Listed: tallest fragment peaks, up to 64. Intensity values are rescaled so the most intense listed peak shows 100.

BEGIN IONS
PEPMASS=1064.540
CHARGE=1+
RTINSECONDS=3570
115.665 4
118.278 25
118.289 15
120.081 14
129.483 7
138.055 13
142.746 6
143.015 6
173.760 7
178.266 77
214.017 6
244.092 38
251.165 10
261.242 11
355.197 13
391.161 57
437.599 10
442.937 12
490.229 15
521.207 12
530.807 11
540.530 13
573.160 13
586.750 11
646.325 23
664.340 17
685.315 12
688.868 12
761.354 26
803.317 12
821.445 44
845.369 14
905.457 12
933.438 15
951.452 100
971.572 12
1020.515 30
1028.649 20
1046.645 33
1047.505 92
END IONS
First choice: NEFVRDTAL
ID confidence: very strong, 99%
PTMs: none
Molecular formula: C46H73N13O16
Calculated monoisotopic mass: 1063.5298 Da
Backbone bonds with an ion: 6 of 8
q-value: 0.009
Protein match: Stalled ribosome sensor GCN1 (GCN1, Q92616)
Species: Homo sapiens
Neutral mass: 1063.533 Da
Order not shown by the fragments: N1-E2, T7-A8
Fragment assignments:
* 1047.505 = parent-NH3
* 391.161 = b3
* 821.445 = y7
* 244.092 = b2
* 761.354 = b6
* 646.325 = b5
* 490.229 = b4
* 933.438 = b8
* 845.369 = b7-NH3
* 120.081 = immonium F

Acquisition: Taxon: Homo sapiens. The sample: clinical group: acute myeloid leukemia; extract: HLA-bound peptides (immunoprecipitation). Data were acquired on peptides that had not been treated with a protease. Precursor fragmentation: HCD.